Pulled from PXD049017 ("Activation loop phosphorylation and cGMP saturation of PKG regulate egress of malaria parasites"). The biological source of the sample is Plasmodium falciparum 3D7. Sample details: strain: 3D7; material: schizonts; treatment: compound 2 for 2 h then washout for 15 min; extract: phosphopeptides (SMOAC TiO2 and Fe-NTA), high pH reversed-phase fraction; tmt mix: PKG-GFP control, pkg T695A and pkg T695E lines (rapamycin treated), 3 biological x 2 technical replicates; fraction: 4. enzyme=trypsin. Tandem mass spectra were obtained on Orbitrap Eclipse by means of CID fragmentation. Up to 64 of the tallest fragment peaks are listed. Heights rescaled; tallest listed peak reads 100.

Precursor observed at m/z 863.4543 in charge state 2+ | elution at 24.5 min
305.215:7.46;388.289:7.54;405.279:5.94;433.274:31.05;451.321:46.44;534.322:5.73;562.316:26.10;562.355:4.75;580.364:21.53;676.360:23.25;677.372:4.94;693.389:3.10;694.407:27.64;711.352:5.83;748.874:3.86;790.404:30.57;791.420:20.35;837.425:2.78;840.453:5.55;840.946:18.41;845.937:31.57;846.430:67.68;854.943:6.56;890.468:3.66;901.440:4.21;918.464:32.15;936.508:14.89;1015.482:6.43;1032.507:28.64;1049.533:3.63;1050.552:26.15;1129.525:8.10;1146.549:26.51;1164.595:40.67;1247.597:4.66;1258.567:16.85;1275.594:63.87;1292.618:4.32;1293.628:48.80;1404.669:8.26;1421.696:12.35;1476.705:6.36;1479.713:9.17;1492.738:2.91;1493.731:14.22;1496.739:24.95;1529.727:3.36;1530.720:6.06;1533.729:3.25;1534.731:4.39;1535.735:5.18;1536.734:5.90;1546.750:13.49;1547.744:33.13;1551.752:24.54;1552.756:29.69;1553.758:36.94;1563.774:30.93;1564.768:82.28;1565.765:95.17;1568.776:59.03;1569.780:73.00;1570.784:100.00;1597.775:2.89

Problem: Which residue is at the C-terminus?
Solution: Lysine (K).

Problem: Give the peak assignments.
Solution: 305.215 cleaved tag, 405.279 a1, 433.274 b1, 451.321 y1, 534.322 a2, 562.316 b2, 562.355 y2-H2O, 580.364 y2, 676.360 b3, 694.407 y3, 790.404 b4, 791.420 y4-NH3, 854.943 p-NH3^2+, 890.468 a5, 901.440 b5-NH3, 918.464 b5, 936.508 y5, 1015.482 b6-NH3, 1032.507 b6, 1050.552 y6, 1129.525 b7-NH3, 1146.549 b7, 1164.595 y7, 1247.597 a8, 1258.567 b8-NH3, 1275.594 b8, 1293.628 y8

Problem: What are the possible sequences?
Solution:
1. [+304.2071]-QENNQNNEK[+304.2071]: 99%

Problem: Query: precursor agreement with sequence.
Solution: The m/z should be 863.4542 in theory, so the error is +0.1 ppm.

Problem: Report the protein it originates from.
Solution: Merozoite TRAP-like protein (PF3D7_1028700, Q8IJB7), residues 380 to 388.

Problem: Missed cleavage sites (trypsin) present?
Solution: None.